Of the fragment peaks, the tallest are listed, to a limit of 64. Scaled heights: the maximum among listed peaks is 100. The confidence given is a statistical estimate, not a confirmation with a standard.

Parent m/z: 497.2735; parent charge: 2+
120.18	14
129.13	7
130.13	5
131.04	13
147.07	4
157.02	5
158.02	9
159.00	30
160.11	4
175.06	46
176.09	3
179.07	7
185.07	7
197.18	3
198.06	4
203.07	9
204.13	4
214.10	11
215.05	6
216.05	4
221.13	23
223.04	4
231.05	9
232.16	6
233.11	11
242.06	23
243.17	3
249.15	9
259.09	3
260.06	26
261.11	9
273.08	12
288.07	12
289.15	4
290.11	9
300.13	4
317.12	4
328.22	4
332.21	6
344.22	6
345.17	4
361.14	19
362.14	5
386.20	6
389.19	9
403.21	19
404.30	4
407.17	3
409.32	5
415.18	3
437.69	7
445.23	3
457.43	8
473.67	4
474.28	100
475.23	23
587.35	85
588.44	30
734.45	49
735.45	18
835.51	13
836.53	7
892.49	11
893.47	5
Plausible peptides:
  TGTFIAIDR: 99%
Mods: none | Molecular formula: C44H72N12O14 | Mass error: +3.4 ppm | Intensity explained: 69% | Observed mass: 992.532 Da | Order not fixed by the main ion series: none
Annotated peaks: 120.18 [imm(F)], 131.04 [a2], 157.02 [y1-H2O], 158.02 [y1-NH3], 159.00 [b2], 175.06 [y1], 242.06 [b3-H2O], 260.06 [b3], 273.08 [y2-NH3], 290.11 [y2], 386.20 [y3-NH3], 389.19 [b4-H2O], 403.21 [y3], 404.30 [y3 isotope], 407.17 [b4], 474.28 [y4], 475.23 [y4 isotope], 587.35 [y5], 588.44 [y5 isotope], 734.45 [y6], 735.45 [y6 isotope], 835.51 [y7], 836.53 [y7 isotope], 892.49 [y8], 893.47 [y8 isotope]

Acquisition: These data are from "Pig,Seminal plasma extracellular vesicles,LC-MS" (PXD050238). Organism(s): Sus scrofa domesticus. Extracellular vesicles isolated from seminal plasma by differential ultracentrifugation and 0.22 µm filtration; lysed in 8 M urea, reduced, alkylated, trypsin-digested by FASP; C18 nano-LC with 12-step separation on Orbitrap Fusion, data-dependent MS/MS. The sample: strain: Yorkshire; material: seminal plasma extracellular vesicles; extract: ultracentrifugation-isolated vesicles, urea lysis, FASP trypsin digest. Protease used: trypsin. MS/MS on Orbitrap Fusion, fragmentation by HCD. Expect fragment mass errors of up to 0.5 m/z.